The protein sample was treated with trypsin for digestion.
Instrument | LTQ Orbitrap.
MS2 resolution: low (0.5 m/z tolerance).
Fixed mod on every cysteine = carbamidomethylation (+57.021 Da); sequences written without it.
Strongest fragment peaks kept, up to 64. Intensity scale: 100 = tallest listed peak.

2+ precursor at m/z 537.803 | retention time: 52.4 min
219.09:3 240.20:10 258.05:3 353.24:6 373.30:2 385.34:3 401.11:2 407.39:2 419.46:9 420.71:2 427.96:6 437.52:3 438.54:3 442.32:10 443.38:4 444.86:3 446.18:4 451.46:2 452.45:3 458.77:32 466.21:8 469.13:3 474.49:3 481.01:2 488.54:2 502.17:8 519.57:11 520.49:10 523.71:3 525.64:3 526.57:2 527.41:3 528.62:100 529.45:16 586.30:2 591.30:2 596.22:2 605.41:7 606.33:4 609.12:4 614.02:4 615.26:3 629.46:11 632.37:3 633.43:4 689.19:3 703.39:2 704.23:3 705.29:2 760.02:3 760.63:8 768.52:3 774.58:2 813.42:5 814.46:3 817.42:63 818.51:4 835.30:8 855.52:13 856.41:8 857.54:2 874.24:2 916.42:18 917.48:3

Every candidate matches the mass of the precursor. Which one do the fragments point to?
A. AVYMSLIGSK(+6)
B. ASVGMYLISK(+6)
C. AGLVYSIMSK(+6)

ASVGMYLISK(+6), listed as B.

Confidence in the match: confident, 99%
Ions assigned: 528.62: parent-H2O²⁺, 817.42: y7, 458.77: y8²⁺, 916.42: y8, 629.46: y5, 240.20: y2 or b3-H2O, 502.17: y9²⁺, 760.63: y6, 835.30: b8, 466.21: y4, 353.24: y3, 446.18: b5, 818.51: y7+i, 609.12: b6, 704.23: b7-H2O, 917.48: y8+i, 258.05: b3, 591.30: b6-H2O